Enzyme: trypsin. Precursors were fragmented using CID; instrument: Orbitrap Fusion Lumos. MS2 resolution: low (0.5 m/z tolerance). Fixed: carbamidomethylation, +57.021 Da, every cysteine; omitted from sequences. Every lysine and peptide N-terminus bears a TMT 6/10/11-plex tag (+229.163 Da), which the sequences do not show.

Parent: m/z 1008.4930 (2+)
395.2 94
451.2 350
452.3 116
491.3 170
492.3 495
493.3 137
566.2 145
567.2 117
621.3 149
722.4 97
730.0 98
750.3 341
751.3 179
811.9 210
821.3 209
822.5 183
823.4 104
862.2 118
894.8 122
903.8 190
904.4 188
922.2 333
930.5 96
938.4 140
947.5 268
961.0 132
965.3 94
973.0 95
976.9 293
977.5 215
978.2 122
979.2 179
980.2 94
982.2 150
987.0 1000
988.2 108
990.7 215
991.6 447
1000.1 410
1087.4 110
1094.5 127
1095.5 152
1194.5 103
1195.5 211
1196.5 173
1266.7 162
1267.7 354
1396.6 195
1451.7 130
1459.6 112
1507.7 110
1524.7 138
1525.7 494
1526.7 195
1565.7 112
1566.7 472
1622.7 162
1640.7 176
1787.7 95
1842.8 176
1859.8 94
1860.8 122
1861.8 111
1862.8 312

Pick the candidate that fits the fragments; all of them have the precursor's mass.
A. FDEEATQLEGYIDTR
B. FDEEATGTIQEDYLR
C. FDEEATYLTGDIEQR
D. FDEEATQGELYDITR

Select B (FDEEATGTIQEDYLR).

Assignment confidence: 0.99
Peak annotations:
m/z 451.2: y3
m/z 452.3: y3 isotope
m/z 492.3: b2
m/z 493.3: b2 isotope
m/z 566.2: y4
m/z 621.3: b3
m/z 722.4: a4
m/z 750.3: b4
m/z 751.3: b4 isotope
m/z 821.3: b5
m/z 904.4: b6-H2O
m/z 922.2: b6
m/z 1094.5: y9
m/z 1195.5: y10
m/z 1196.5: y10 isotope
m/z 1266.7: y11
m/z 1507.7: y13-NH3
m/z 1524.7: y13
m/z 1565.7: b12
m/z 1622.7: y14-NH3